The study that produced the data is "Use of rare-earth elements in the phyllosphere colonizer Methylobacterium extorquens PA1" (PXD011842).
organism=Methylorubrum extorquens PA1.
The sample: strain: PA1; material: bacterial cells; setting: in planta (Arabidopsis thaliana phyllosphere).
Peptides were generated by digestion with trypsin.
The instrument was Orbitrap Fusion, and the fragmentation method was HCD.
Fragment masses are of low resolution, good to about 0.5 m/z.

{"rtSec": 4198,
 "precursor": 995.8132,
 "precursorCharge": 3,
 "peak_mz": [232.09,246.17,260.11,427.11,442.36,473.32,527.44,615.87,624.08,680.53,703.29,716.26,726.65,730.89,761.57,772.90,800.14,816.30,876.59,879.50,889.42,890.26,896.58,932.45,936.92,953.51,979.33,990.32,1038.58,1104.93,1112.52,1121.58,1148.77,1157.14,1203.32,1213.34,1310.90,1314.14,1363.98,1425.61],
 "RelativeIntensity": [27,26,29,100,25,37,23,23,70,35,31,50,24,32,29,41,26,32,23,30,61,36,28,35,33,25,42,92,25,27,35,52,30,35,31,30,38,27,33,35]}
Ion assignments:
232.09	a2
246.17	y2
260.11	b2
473.32	y4
680.53	b13-H2O 2+
761.57	y6
876.59	y7
953.51	y26 3+
1038.58	b10-H2O
1213.34	y22 2+
1314.14	b24 2+
1363.98	y25 2+
Best candidate: QMTTVNAPNVHALAIDGNFDDC(+57.02)QNIVK
Estimated confidence: good
Elemental formula: C126H201N37O43S2 | Calculated monoisotopic mass: 2984.4120 Da | Cleavages seen: 8 of 26 | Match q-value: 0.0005